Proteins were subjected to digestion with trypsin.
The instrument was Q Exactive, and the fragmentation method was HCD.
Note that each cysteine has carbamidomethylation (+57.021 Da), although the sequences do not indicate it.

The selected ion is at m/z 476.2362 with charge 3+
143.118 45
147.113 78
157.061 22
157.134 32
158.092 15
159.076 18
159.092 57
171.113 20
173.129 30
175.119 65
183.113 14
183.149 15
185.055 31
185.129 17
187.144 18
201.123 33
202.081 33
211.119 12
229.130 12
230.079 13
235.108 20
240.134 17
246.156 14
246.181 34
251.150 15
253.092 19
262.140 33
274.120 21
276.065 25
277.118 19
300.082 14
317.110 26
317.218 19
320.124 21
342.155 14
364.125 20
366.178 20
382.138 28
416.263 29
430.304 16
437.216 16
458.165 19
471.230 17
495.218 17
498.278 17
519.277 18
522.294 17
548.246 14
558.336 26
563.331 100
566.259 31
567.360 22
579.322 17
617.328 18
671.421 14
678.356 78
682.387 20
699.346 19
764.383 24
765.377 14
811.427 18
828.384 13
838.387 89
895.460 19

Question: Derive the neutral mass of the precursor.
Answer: It comes to 1425.687 Da, via (m/z − 1.00728) × 3.

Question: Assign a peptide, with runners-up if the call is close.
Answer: LSNDWEDHLAVK, 99%

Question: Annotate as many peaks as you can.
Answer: 147.113 is y1 | 159.092 is immonium W | 246.181 is y2 | 201.123 is b2 | 173.129 is a2 | 382.138 is internal EDH | 317.110 is internal SND | 567.360 is y5 | 682.387 is y6 | 366.178 is internal DHL | 364.125 is internal EDH-H2O | 317.218 is y3 | 811.427 is y7 | 495.218 is internal EDHL | 430.304 is y4 | 437.216 is internal DHLA | 183.113 is b2-H2O

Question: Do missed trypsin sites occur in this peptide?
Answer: None present.

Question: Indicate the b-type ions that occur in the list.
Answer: b2.

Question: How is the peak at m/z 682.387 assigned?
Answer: The ion at m/z 682.387 is y6, corresponding to the last 6 residues (DHLAVK), charge 1+.

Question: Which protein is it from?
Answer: Heat shock protein 90 (MMYC01_207924, A0A175VT02), residues 290 to 301.